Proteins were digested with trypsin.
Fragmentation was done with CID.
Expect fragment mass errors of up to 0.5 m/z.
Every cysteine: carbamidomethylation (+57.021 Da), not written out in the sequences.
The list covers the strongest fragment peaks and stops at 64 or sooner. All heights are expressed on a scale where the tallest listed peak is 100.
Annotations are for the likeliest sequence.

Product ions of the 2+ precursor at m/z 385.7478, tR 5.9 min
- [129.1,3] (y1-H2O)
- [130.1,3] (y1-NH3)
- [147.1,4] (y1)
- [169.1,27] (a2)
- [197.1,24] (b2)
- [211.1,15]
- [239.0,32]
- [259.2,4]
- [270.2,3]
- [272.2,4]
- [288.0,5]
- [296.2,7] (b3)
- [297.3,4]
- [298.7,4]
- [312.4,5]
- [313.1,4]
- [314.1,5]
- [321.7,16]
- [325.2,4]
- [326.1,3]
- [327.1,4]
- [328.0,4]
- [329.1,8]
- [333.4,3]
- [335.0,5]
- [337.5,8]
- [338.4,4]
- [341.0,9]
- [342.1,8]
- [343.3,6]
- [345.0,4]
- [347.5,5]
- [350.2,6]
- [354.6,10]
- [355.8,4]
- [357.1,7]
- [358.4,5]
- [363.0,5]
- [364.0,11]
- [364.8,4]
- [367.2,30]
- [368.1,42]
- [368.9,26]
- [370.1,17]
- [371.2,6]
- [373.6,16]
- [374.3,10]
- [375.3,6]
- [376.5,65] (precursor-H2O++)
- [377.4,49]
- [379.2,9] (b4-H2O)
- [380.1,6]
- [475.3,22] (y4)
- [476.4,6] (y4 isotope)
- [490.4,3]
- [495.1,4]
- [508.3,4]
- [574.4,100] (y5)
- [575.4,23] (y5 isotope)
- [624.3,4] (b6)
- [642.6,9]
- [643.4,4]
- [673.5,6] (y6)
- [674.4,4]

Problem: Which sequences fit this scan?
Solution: PVVTRAK, high, 95%